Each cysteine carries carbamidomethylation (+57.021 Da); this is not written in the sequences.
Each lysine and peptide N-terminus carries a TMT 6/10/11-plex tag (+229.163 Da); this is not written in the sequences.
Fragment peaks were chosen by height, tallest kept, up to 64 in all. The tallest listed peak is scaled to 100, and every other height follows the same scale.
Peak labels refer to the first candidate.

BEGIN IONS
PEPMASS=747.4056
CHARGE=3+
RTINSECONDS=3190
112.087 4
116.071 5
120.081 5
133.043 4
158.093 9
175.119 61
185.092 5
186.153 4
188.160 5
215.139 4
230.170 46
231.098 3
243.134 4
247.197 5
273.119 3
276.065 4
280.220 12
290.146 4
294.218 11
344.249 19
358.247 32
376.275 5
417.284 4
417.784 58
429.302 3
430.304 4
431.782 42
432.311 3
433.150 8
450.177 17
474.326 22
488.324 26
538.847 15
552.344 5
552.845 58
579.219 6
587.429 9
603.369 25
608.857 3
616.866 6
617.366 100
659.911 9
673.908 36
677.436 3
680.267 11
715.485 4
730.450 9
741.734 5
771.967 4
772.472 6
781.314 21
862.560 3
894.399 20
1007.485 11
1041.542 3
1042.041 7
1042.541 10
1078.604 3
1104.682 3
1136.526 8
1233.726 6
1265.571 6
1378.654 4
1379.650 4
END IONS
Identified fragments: 175.119 y1 +R, 290.146 y2 +D, 450.177 y3 +C, 579.219 y4 +Q(+0.98), 680.267 y5 +T, 781.314 y6 +T, 894.399 y7 +L, 1007.485 y8 +L, 1136.526 y9 +E, 1265.571 y10 +E, 1378.654 y11 +L, 587.429 b1 +K, 294.218 b1^2+, 715.485 b2 +Q, 358.247 b2^2+, 862.560 b3 +F, 431.782 b3^2+, 488.324 b4^2+ +L, 1104.682 b5 +E, 552.845 b5^2+, 1233.726 b6 +E, 617.366 b6^2+, 673.908 b7^2+ +L, 730.450 b8^2+ +L, 158.093 y1-NH3, 273.119 y2-NH3, 433.150 y3-NH3, 608.857 b6-NH3^2+, 771.967 b9-H2O^2+, 741.734 p-NH3^3+, 215.139 int LT, 231.098 int TQ(+0.98), 243.134 int LE, 276.065 int CD, 112.087 immonium R-NH3, 120.081 immonium F, 133.043 immonium C(cam), 230.170 cleaved tag, 772.472 b9-H2O^2+ isotope, 1379.650 y11 isotope
Match: KQFLEELLTTQ(+0.98)CDR
P(correct): 0.99
Runners-up: nothing close
Mods: deamidation on Q11
Elemental formula: C92[13C]8H164N22[15N]2O31S
Mass error: +1.1 ppm
Matched intensity: 72%
Bonds covered: 13 of 13
Neutral mass: 2239.195 Da
Stretches of unproven order: none

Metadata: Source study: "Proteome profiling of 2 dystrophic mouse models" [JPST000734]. Organism of origin: Mus musculus. Recorded for this sample: strain: C57BL/6 background; material: tibialis anterior muscle; health: mixed: healthy and Duchenne muscular dystrophy models; time: 80 weeks of age; multiplexed genotypes: wild type, mdx, mdx52 (3 mice each); fraction: IEF fraction 47. Cleavage enzyme: trypsin. Recorded with HCD fragmentation (instrument: Q Exactive).